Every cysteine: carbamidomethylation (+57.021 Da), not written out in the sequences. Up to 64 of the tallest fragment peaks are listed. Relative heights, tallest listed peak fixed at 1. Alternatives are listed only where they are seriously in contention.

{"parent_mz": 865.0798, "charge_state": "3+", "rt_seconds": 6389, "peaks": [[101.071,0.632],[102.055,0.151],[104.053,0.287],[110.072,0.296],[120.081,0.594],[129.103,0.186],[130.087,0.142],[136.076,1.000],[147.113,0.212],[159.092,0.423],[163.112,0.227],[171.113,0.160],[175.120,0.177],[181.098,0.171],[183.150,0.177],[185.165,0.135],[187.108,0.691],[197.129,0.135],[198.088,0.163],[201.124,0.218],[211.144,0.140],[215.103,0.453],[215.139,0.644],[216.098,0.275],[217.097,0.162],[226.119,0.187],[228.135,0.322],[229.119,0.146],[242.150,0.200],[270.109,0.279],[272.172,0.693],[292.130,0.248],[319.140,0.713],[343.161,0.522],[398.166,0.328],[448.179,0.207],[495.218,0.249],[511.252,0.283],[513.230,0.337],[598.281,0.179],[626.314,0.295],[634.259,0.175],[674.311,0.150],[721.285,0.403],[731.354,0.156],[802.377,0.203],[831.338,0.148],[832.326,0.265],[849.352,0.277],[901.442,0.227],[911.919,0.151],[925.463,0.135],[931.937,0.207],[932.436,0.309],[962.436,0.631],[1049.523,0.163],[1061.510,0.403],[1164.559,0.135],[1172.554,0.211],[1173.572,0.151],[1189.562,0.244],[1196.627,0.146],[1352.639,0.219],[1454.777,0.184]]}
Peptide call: DVQSTLSPGDQLYQVIQSWEHY
Match confidence: 0.99
Calculated monoisotopic mass: 2592.2132 Da
Intensity explained: 69%
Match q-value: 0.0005
Precursor neutral mass: 2592.218 Da
Residues whose order the peaks leave open: D1-V2, S4-S7, P8-L12, H21-Y22
Peak annotations: 136.076 imm(Y), 319.140 y2, 187.108 a2, 215.139 internal TL, 101.071 imm(Q), 962.436 y7, 343.161 b3, 215.103 b2, 159.092 imm(W), 721.285 y5, 1061.510 y8, 513.230 b5-H2O, 398.166 internal PGDQ, 228.135 internal VQ, 932.436 y15^2 iso1, 110.072 imm(H), 626.314 b6-H2O, 511.252 internal PGDQL, 270.109 internal PGD, 849.352 y6, 216.098 internal QS, 832.326 y6-NH3, 292.130 internal YQ, 1189.562 y9, 1352.639 y10, 201.124 internal LS, 1172.554 y9-NH3, 931.937 y15^2, 448.179 y3, 242.150 internal QL, 634.259 y4, 198.088 internal QS-H2O, 731.354 b7, 102.055 imm(E), 674.311 internal PGDQLY, 831.338 y6-H2O, 197.129 internal TL-H2O

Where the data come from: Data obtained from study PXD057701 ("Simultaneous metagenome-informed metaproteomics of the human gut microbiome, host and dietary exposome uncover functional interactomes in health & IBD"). The study's record names Homo sapiens and Mus musculus. Proteins were cut into peptides with trypsin. Fragmentation: HCD.